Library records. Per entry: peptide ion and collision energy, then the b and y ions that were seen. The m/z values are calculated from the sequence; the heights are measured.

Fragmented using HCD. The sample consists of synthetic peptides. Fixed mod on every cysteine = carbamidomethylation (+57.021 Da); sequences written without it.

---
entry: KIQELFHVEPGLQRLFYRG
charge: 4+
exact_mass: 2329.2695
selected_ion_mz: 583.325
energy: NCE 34
peaks:
  232.140: 1  # y2
  242.186: 7  # b2
  328.182: 1  # y5²⁺
  370.245: 2  # b3
  395.204: 3  # y3
  402.896: 7  # y10³⁺
  406.232: 1  # y6²⁺
  448.753: 38  # b7²⁺
  470.262: 2  # y7²⁺
  498.287: 7  # b8²⁺
  499.287: 4  # b4
  524.620: 34  # y13³⁺
  526.804: 1  # y8²⁺
  542.272: 4  # y4
  555.314: 4  # y9²⁺
  559.314: 1  # b14³⁺
  562.809: 11  # b9²⁺
  573.642: 7  # y14³⁺
  603.841: 100  # y10²⁺
  611.335: 7  # b10²⁺
  611.337: 7  # y15³⁺
  612.372: 5  # b5
  639.846: 2  # b11²⁺
  646.032: 1  # b16³⁺
  654.351: 7  # y16³⁺
  655.356: 5  # y5
  668.362: 42  # y11²⁺
  696.388: 1  # b12²⁺
  697.037: 15  # y17³⁺
  700.386: 1  # b17³⁺
  717.896: 47  # y12²⁺
  734.732: 20  # y18³⁺
  759.440: 11  # b6
  786.426: 22  # y13²⁺
  859.960: 11  # y14²⁺
  896.499: 3  # b7
  916.502: 5  # y15²⁺
  981.023: 6  # y16²⁺
  1045.052: 1  # y17²⁺

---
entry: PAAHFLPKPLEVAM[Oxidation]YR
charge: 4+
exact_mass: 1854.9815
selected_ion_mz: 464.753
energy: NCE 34
peaks:
  169.097: 9  # b2
  175.119: 17  # y1
  189.100: 12  # b4²⁺
  240.134: 9  # b3
  243.112: 2  # y3²⁺
  262.634: 39  # b5²⁺
  278.631: 8  # y4²⁺
  319.176: 19  # b6²⁺
  320.520: 5  # b9³⁺
  328.165: 3  # y5²⁺
  338.182: 35  # y2
  358.215: 3  # b10³⁺
  367.703: 4  # b7²⁺
  377.193: 100  # b4
  401.229: 4  # b11³⁺
  431.750: 7  # b8²⁺
  434.252: 1  # b12³⁺
  480.277: 5  # b9²⁺
  485.218: 41  # y3
  497.755: 23  # y8²⁺
  524.262: 88  # b5
  536.819: 5  # b10²⁺
  539.625: 3  # y13³⁺
  556.255: 81  # y4
  561.802: 8  # y9²⁺
  563.304: 1  # y14³⁺
  586.984: 2  # y15³⁺
  601.340: 13  # b11²⁺
  610.329: 10  # y10²⁺
  637.346: 65  # b6
  650.874: 3  # b12²⁺
  655.323: 32  # y5
  666.871: 2  # y11²⁺
  686.393: 1  # b13²⁺
  734.398: 5  # b7
  740.405: 1  # y12²⁺
  784.366: 22  # y6
  862.493: 3  # b8
  897.450: 8  # y7
  994.503: 32  # y8
  1122.598: 1  # y9

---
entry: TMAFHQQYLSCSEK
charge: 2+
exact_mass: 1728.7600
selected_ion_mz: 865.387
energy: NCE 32
peaks:
  147.113: 38  # y1
  233.095: 100  # b2
  304.133: 77  # b3
  363.187: 52  # y3
  523.218: 38  # y4
  588.260: 34  # b5
  610.250: 66  # y5
  640.290: 65  # y10²⁺
  716.318: 40  # b6
  723.334: 25  # y6
  749.343: 41  # y12²⁺
  844.377: 40  # b7
  886.398: 55  # y7
  1007.440: 32  # b8
  1014.456: 52  # y8
  1142.515: 29  # y9

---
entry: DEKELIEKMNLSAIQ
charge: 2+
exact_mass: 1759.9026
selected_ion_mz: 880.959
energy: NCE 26
peaks:
  147.076: 100  # y1
  245.077: 10  # b2
  260.160: 78  # y2
  331.198: 8  # y3
  373.172: 12  # b3
  418.230: 15  # y4
  502.214: 30  # b4
  531.314: 4  # y5
  615.298: 36  # b5
  645.357: 17  # y6
  672.347: 7  # b11²⁺
  715.863: 8  # b12²⁺
  728.383: 44  # b6
  751.382: 65  # b13²⁺
  758.924: 9  # y13²⁺
  776.397: 59  # y7
  807.924: 71  # b14²⁺
  823.445: 16  # y14²⁺
  857.425: 17  # b7
  904.492: 11  # y8
  1033.535: 22  # y9
  1116.561: 7  # b9
  1146.619: 16  # y10
  1230.604: 12  # b10
  1259.703: 14  # y11
  1343.688: 9  # b11
  1501.757: 9  # b13

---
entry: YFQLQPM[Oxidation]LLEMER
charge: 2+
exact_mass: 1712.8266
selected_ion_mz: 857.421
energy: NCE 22
peaks:
  175.119: 2  # y1
  304.162: 2  # y2
  311.139: 6  # b2
  435.202: 2  # y3
  439.198: 30  # b3
  517.754: 4  # y8²⁺
  552.282: 17  # b4
  564.245: 5  # y4
  581.783: 1  # y9²⁺
  677.329: 3  # y5
  680.340: 31  # b5
  702.355: 11  # y11²⁺
  775.889: 2  # y12²⁺
  790.413: 1  # y6
  937.448: 1  # y7
  1034.501: 100  # y8
  1150.597: 1  # b9
  1162.559: 25  # y9
  1275.644: 15  # y10
  1403.702: 4  # y11

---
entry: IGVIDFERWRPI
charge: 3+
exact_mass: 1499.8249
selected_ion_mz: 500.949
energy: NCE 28
peaks:
  132.102: 1  # y1
  171.113: 4  # b2
  229.155: 1  # y2
  270.181: 1  # b3
  364.222: 1  # y5²⁺
  383.265: 1  # b4
  385.256: 1  # y3
  428.743: 1  # y6²⁺
  498.292: 1  # b5
  502.277: 6  # y7²⁺
  559.791: 8  # y8²⁺
  571.335: 1  # y4
  616.333: 21  # y9²⁺
  665.867: 21  # y10²⁺
  685.372: 1  # b11²⁺
  694.378: 100  # y11²⁺
  727.436: 1  # y5